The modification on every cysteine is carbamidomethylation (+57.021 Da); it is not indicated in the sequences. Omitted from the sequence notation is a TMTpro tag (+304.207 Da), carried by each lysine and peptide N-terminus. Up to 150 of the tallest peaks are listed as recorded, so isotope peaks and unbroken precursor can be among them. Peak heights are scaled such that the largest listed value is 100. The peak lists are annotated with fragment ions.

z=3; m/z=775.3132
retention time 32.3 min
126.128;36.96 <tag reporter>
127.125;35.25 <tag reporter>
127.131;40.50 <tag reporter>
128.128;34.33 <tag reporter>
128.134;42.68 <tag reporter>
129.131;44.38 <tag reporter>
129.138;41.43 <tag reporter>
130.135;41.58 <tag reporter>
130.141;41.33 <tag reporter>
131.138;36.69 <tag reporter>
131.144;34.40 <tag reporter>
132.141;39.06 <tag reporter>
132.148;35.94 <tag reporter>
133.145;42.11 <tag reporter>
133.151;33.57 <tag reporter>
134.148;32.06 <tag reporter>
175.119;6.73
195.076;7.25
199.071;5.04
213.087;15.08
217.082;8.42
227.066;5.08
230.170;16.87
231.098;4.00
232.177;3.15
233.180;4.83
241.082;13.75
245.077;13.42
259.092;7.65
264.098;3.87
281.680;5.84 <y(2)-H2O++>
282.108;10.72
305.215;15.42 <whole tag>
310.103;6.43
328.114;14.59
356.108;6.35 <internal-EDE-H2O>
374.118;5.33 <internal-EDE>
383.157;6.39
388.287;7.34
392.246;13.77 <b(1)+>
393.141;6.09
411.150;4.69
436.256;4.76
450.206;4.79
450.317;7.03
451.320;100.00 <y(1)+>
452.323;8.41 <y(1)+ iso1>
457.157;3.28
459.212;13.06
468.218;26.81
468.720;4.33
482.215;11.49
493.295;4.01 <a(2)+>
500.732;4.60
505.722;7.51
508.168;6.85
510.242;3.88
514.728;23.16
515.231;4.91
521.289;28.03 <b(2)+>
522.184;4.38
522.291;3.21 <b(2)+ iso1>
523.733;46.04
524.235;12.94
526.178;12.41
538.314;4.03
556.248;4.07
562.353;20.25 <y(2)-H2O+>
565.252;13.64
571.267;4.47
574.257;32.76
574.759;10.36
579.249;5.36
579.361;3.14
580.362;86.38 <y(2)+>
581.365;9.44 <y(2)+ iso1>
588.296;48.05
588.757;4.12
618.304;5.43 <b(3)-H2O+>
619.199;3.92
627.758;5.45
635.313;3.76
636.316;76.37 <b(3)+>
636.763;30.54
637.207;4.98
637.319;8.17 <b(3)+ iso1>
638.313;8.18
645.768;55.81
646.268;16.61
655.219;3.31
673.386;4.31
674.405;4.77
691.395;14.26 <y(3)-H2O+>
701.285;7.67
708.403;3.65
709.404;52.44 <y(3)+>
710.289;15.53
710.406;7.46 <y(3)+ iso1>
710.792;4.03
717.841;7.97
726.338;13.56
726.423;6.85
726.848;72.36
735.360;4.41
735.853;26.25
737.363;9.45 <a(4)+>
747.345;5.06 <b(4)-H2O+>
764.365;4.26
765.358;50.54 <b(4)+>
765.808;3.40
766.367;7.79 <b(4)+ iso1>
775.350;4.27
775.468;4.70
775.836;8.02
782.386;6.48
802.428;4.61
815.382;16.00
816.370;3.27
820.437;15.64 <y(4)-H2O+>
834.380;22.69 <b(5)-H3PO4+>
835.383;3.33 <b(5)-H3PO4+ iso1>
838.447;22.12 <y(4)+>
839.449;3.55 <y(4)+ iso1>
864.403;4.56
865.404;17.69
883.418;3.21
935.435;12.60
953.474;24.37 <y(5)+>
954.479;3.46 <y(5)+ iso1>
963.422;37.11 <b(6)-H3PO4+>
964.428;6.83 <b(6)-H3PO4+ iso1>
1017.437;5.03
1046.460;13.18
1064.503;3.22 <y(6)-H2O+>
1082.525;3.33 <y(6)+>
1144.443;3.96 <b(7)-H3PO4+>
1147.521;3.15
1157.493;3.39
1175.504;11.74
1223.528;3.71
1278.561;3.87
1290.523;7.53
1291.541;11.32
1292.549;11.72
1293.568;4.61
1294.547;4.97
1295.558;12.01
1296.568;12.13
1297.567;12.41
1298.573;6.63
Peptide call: SEDES(ph)ET(ph)EDEEEK
Assignment confidence: secure
Molecular formula: C75[13C]14H142N16[15N]4O47P2
Monoisotopic mass: 2322.9163 Da
Explained intensity: 56%
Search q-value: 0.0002
Protein's organism: Homo sapiens
Order taken from the database: S5-T7

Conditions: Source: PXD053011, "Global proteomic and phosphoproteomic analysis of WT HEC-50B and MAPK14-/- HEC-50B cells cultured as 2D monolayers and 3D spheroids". The sample under study is from Homo sapiens. Digestion protease: trypsin. Measured on Orbitrap Exploris 480 (HCD).